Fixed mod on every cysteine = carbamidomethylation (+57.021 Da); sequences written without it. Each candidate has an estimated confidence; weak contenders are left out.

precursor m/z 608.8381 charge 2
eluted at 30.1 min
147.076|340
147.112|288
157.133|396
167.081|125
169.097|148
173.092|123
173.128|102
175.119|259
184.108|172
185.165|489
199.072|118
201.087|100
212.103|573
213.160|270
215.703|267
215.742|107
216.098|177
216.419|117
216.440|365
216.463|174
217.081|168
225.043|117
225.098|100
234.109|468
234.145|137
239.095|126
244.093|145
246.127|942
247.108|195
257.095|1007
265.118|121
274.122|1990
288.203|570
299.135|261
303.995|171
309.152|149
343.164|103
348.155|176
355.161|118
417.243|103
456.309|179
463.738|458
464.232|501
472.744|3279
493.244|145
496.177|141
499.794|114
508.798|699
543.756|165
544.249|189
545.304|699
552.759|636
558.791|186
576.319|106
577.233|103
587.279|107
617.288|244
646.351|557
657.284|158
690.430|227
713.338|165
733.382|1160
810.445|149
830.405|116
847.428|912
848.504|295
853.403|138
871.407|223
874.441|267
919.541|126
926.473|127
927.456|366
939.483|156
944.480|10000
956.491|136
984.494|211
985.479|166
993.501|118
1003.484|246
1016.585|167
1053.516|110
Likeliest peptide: AEPASAPHPVLK, probable
Calculated mass: 1215.6612 Da
Backbone bonds with an ion: 5 of 11
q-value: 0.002
Protein: GATA zinc finger domain containing 2A (GATAD2A, A0A3S5ZPD8)
Order taken from the database: A1-E2, S5-A6, P7-L11
Peak annotations:
- 147.112: y1
- 690.430: y6
- 848.504: y8
- 919.541: y9
- 1016.585: y10
- 508.798: y10²⁺
- 201.087: b2
- 499.794: y10-H2O²⁺
- 939.483: b10-H2O
- 173.092: a2

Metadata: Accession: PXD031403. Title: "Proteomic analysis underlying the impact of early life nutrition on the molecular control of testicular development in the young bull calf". Organism(s): Bos taurus. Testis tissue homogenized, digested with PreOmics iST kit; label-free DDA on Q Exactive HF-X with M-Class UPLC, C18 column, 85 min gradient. Sample conditions: material: testes parenchyma. The digestion used trypsin. The fragmentation method was HCD.